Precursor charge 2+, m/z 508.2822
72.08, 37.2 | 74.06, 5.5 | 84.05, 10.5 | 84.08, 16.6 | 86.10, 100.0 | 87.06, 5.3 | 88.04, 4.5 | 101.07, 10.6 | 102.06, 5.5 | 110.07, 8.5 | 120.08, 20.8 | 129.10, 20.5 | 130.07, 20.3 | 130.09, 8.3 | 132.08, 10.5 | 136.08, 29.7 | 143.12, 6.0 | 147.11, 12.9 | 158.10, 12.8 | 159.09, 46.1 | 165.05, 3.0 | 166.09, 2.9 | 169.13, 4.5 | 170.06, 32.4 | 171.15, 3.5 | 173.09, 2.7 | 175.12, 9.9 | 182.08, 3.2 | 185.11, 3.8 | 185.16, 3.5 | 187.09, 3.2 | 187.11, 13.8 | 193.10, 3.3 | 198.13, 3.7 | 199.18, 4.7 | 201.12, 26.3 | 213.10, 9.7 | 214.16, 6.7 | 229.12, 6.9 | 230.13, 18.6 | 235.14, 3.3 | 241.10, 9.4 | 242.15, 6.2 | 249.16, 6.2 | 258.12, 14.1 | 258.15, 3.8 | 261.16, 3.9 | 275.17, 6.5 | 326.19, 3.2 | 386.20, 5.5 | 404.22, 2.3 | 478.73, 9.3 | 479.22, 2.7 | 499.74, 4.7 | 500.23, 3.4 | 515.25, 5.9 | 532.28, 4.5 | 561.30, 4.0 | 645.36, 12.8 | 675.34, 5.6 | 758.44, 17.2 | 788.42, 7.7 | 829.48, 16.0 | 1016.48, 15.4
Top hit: WALLQEQK
Chance of being right: 99%
Modified residues: none; Theoretical neutral mass: 1014.5498 Da; Bonds covered: 7 of 7; From protein: Keratin, type II cytoskeletal 7 (Krt7, Q9DCV7); Location: 117-124; Taxon: Mus musculus; Order taken from the database: none
Assignments: 86.10 (imm(L/I)) | 159.09 (imm(W)) | 129.10 (y1-H2O) | 230.13 (a2) | 758.44 (y6) | 84.08 (imm(K-NH3)) | 829.48 (y7) | 258.12 (b2) | 147.11 (y1) | 645.36 (y5) | 101.07 (imm(Q)) | 84.05 (imm(E-H2O)) | 130.09 (y1-NH3) | 275.17 (y2) | 515.25 (y4-NH3) | 102.06 (imm(E)) | 386.20 (y3-H2O) | 532.28 (y4) | 258.15 (y2-NH3) | 404.22 (y3)

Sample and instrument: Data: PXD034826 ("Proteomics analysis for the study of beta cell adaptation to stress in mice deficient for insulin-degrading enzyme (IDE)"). Species of origin: Mus musculus. Sample details: strain: NOD; material: pancreatic islets. The enzyme used for digestion was trypsin. Instrument: timsTOF. Fragment peaks have been charge-reduced to 1+ wherever their charge could be determined.